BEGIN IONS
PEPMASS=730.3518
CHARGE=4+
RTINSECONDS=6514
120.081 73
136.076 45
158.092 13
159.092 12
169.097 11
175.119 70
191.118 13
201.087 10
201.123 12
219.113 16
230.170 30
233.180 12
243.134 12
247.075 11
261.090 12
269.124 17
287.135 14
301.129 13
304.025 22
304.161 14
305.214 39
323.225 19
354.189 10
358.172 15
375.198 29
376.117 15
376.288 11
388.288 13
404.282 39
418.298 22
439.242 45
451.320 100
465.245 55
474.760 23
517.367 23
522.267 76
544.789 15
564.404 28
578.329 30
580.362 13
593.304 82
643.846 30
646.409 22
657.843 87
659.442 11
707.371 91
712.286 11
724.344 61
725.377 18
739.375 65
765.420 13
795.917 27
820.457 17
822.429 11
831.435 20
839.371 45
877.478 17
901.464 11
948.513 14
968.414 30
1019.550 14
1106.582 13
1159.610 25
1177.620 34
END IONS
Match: (+304.21)-C(+57.02)LELGAASAHYIAGTMEDMAFAER
Conf.: 0.99
Mods: a TMTpro tag on the N-terminus and carbamidomethylation on C1; Calculated monoisotopic mass: 2917.3733 Da; Precursor mass error: +1.6 ppm; Explained intensity: 68%; Bond coverage: 21 of 23
Peak identities:
m/z 120.08: imm. F
m/z 136.08: imm. Y
m/z 158.09: y1-NH3
m/z 175.12: y1
m/z 191.12: internal-AF-CO
m/z 201.09: internal-AE
m/z 219.11: internal-AF
m/z 243.13: internal-LE
m/z 247.08: internal-DM
m/z 261.09: internal-ME
m/z 287.14: y2-NH3
m/z 301.13: internal-HY
m/z 304.16: y2
m/z 305.21: cleaved tag
m/z 358.17: y3-NH3
m/z 375.20: y3
m/z 376.12: internal-MED
m/z 465.25: b1
m/z 522.27: y4
m/z 578.33: b2
m/z 593.30: y5
m/z 657.84: b10^2+
m/z 707.37: b3
m/z 724.34: y6
m/z 739.38: b11^2+
m/z 795.92: b12^2+
m/z 820.46: b4
m/z 822.43: b13-H2O^2+
m/z 831.44: b13^2+
m/z 839.37: y7
m/z 877.48: b5
m/z 901.46: b15-H2O^2+
m/z 948.51: b6
m/z 968.41: y8
m/z 1019.55: b7
m/z 1106.58: b8
m/z 1159.61: b9-H2O
m/z 1177.62: b9

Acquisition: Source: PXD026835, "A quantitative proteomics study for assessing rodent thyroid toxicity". The biological source of the sample is Rattus norvegicus. Digestion of the proteins employed trypsin. Spectra from Q Exactive HF, fragmentation method HCD.